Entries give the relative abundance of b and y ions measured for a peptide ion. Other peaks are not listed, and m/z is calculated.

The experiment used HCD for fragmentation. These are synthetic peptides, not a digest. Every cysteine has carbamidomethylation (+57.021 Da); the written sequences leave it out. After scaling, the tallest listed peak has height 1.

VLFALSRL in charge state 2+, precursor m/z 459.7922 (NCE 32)
• 132.102,0.020 <y1>
• 213.160,0.220 <b2>
• 353.716,0.010 <y6++>
• 360.228,0.020 <b3>
• 375.235,0.120 <y3>
• 488.319,0.250 <y4>
• 559.356,0.410 <y5>
• 706.425,1.000 <y6>
• 819.509,0.100 <y7>

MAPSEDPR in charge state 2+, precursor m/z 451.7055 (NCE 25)
• 203.085,0.190 <b2>
• 272.172,1.000 <y2>
• 350.667,0.940 <y6++>
• 386.185,0.040 <y7++>
• 516.241,0.020 <y4>
• 603.273,0.060 <y5>
• 631.239,0.020 <b6>
• 700.326,0.390 <y6>
• 771.363,0.040 <y7>

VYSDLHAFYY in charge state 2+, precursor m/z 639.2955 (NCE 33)
• 182.081,1.000 <y1>
• 263.139,0.540 <b2>
• 345.145,0.540 <y2>
• 358.174,0.040 <b6++>
• 393.693,0.090 <b7++>
• 407.200,0.050 <y6++>
• 465.198,0.100 <b4>
• 700.309,0.340 <y5>
• 715.341,0.290 <b6>
• 786.378,0.690 <b7>
• 813.393,0.270 <y6>
• 928.420,0.090 <y7>
• 933.446,0.670 <b8>
• 1015.452,0.720 <y8>
• 1096.510,0.140 <b9>
• 1178.515,0.370 <y9>

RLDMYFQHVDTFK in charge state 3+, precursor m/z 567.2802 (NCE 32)
• 147.113,1.000 <y1>
• 294.181,0.220 <y2>
• 373.695,0.320 <y6++>
• 385.219,0.350 <b3>
• 395.229,0.220 <y3>
• 510.256,0.560 <y4>
• 511.259,0.340 <y8++>
• 516.260,0.400 <b4>
• 546.258,0.500 <b8++>
• 595.792,0.190 <b9++>
• 653.306,0.890 <b10++>
• 679.323,0.950 <b5>
• 703.830,0.390 <b11++>
• 746.383,0.670 <y6>
• 826.392,0.490 <b6>
• 874.442,0.150 <y7>
• 954.450,0.900 <b7>

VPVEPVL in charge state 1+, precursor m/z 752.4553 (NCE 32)
• 197.128,1.000 <b2>
• 231.170,0.230 <y2>
• 296.197,0.240 <b3>
• 328.223,0.860 <y3>
• 425.239,0.880 <b4>
• 457.266,0.120 <y4>
• 522.292,0.180 <b5>
• 621.361,0.120 <b6>
• 653.387,0.170 <y6>

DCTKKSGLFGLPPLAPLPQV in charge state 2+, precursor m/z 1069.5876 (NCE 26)
• 246.145,0.020 <y2>
• 343.198,1.000 <y3>
• 456.282,0.030 <y4>
• 553.334,0.400 <y5>
• 624.372,0.130 <y6>
• 633.302,0.040 <b5>
• 720.334,0.020 <b6>
• 757.905,0.030 <b14++>
• 793.424,0.080 <b15++>
• 834.508,0.050 <y8>
• 841.950,0.030 <b16++>
• 881.535,0.010 <y17++>
• 890.440,0.050 <b8>
• 898.492,0.210 <b17++>
• 931.561,0.780 <y9>
• 947.019,0.030 <b18++>
• 1011.048,0.100 <b19++>
• 1012.074,0.070 <y19++>
• 1037.508,0.060 <b9>
• 1094.530,0.020 <b10>
• 1101.667,0.040 <y11>
• 1207.614,0.540 <b11>
• 1248.735,0.020 <y12>
• 1304.667,0.020 <b12>
• 1514.804,0.020 <b14>
• 1585.841,0.040 <b15>

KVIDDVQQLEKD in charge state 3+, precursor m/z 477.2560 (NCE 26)
• 134.045,0.060 <y1>
• 228.171,0.030 <b2>
• 252.637,0.030 <y4++>
• 262.140,0.270 <y2>
• 286.158,0.020 <b5++>
• 316.666,0.030 <y5++>
• 335.692,0.050 <b6++>
• 341.255,0.080 <b3>
• 380.695,0.060 <y6++>
• 391.182,0.230 <y3>
• 399.721,0.060 <b7++>
• 456.282,0.070 <b4>
• 463.751,0.030 <b8++>
• 504.266,0.350 <y4>
• 571.309,1.000 <b5>
• 632.325,0.410 <y5>
• 670.377,0.550 <b6>
• 760.384,0.150 <y6>
• 798.436,0.160 <b7>
• 926.494,0.090 <b8>
• 1168.621,0.020 <b10>

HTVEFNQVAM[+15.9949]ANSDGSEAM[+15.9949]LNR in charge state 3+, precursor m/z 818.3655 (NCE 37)
• 175.119,0.480 <y1>
• 239.114,0.480 <b2>
• 289.162,0.170 <y2>
• 338.182,0.160 <b3>
• 364.672,0.230 <b6++>
• 402.246,0.180 <y3>
• 428.701,0.440 <b7++>
• 447.211,0.090 <y8++>
• 467.225,0.570 <b4>
• 478.235,0.140 <b8++>
• 513.754,0.070 <b9++>
• 549.281,0.140 <y4>
• 614.293,0.420 <b5>
• 620.318,0.160 <y5>
• 728.336,0.420 <b6>
• 749.361,0.180 <y6>
• 836.393,0.130 <y7>
• 856.395,1.000 <b7>
• 893.415,0.320 <y8>
• 955.463,0.240 <b8>
• 1008.441,0.130 <y9>
• 1026.500,0.300 <b9>
• 1095.474,0.140 <y10>
• 1209.516,0.090 <y11>
• 1280.554,0.110 <y12>

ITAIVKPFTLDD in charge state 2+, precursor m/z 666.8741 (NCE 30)
• 134.045,0.188 <y1>
• 215.139,1.000 <b2>
• 249.072,0.788 <y2>
• 286.176,0.562 <b3>
• 362.156,0.112 <y3>
• 399.260,0.262 <b4>
• 463.203,0.050 <y4>
• 498.329,0.112 <b5>
• 610.272,0.038 <y5>
• 707.325,0.962 <y6>
• 835.420,0.513 <y7>
• 870.545,0.150 <b8>
• 934.488,0.763 <y8>
• 971.592,0.225 <b9>
• 1047.572,0.375 <y9>
• 1084.677,0.062 <b10>
• 1118.609,0.837 <y10>
• 1219.657,0.250 <y11>

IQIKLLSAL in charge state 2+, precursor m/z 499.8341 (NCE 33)
• 132.102,0.880 <y1>
• 203.139,0.420 <y2>
• 242.150,1.000 <b2>
• 290.171,0.110 <y3>
• 403.255,0.040 <y4>
• 434.287,0.210 <b8++>
• 483.329,0.160 <b4>
• 516.339,0.080 <y5>
• 596.413,0.280 <b5>
• 644.434,0.330 <y6>
• 709.497,0.130 <b6>
• 757.518,0.730 <y7>
• 796.529,0.140 <b7>
• 867.566,0.180 <b8>
• 885.577,0.170 <y8>

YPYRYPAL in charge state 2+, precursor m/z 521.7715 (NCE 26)
• 132.102,0.070 <y1>
• 261.123,0.080 <b2>
• 300.192,0.060 <y3>
• 372.179,0.030 <b5++>
• 420.706,0.060 <b6++>
• 440.240,1.000 <y7++>
• 456.224,0.170 <b7++>
• 463.255,0.020 <y4>
• 580.288,0.050 <b4>
• 619.356,0.050 <y5>
• 743.351,0.090 <b5>
• 782.420,0.310 <y6>
• 879.472,0.290 <y7>
• 911.441,0.100 <b7>

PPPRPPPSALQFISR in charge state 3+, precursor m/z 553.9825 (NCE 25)
• 175.119,0.040 <y1>
• 195.113,0.080 <b2>
• 262.151,0.020 <y2>
• 273.163,0.020 <b5++>
• 321.690,0.020 <b6++>
• 325.685,0.010 <y5++>
• 370.216,0.010 <b7++>
• 375.235,0.040 <y3>
• 382.227,0.020 <y6++>
• 413.732,0.020 <b8++>
• 448.267,0.020 <b4>
• 449.251,0.050 <b9++>
• 505.793,0.100 <b10++>
• 522.303,0.330 <y4>
• 569.822,0.100 <b11++>
• 606.840,0.050 <y11++>
• 643.356,0.020 <b12++>
• 650.362,0.150 <y5>
• 684.891,0.020 <y12++>
• 699.898,0.010 <b13++>
• 733.417,0.870 <y13++>
• 763.446,0.040 <y6>
• 781.944,1.000 <y14++>
• 834.483,0.020 <y7>
• 897.494,0.040 <b9>
• 921.515,0.020 <y8>
• 1010.578,0.010 <b10>
• 1018.568,0.010 <y9>
• 1212.674,0.020 <y11>